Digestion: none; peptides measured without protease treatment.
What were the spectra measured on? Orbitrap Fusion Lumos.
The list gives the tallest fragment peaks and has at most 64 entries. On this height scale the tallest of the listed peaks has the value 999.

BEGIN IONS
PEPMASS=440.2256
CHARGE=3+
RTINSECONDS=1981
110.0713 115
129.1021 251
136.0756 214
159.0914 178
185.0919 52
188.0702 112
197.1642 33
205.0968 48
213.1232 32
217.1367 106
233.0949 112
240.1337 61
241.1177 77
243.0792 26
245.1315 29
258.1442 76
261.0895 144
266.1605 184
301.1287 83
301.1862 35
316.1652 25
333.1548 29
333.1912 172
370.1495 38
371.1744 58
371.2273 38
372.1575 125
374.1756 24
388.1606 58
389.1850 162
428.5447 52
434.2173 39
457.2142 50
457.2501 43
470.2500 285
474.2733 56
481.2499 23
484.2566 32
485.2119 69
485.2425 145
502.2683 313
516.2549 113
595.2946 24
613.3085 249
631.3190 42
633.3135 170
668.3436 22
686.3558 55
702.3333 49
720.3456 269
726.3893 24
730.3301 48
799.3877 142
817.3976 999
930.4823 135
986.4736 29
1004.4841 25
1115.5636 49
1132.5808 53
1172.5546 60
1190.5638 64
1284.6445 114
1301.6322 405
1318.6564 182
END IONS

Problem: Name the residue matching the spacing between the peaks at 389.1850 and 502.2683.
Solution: The residue mass of leucine or isoleucine (L/I) is 113.0841, which matches the gap of 113.0833.

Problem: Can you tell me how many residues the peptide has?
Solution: 10 residues in total.

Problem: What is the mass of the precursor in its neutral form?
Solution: The expression (m/z − 1.00728) × 3 evaluates to 1317.655 Da.

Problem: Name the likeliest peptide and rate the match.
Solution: KEMLPSYHKW (0.99)

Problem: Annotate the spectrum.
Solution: 110.0713 H immonium | 136.0756 Y immonium | 159.0914 W immonium | 185.0919 internal PS | 205.0968 y1 | 217.1367 internal ML-CO | 233.0949 internal EM-CO | 240.1337 b2-H2O | 241.1177 b2-NH3 | 243.0792 internal EM-H2O | 245.1315 internal ML | 258.1442 b2 | 261.0895 internal EM | 266.1605 internal HK | 301.1287 internal YH | 316.1652 y2-NH3 | 333.1912 y2 | 370.1495 internal SYH-H2O | 371.1744 b3-H2O | 372.1575 b3-NH3 | 374.1756 internal EML | 388.1606 internal SYH | 389.1850 b3 | 434.2173 prec-H2O³⁺ | 470.2500 y3 | 474.2733 a4 | 484.2566 b4-H2O | 485.2119 internal PSYH | 485.2425 b4-NH3 | 502.2683 b4 | 516.2549 internal SYHK | 613.3085 internal PSYHK | 633.3135 y4 | 668.3436 b6-H2O | 686.3558 b6 | 702.3333 y5-H2O | 720.3456 y5 | 799.3877 y6-H2O | 817.3976 y6 | 930.4823 y7 | 986.4736 b8 | 1172.5546 y9-H2O | 1190.5638 y9 | 1318.6564 prec

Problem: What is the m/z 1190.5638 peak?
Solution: The annotation at m/z 1190.5638 is y9, which stands for the last 9 residues (EMLPSYHKW), charge 1+.

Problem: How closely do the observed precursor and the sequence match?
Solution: A theoretical m/z of 440.2253 puts the error at +0.8 ppm.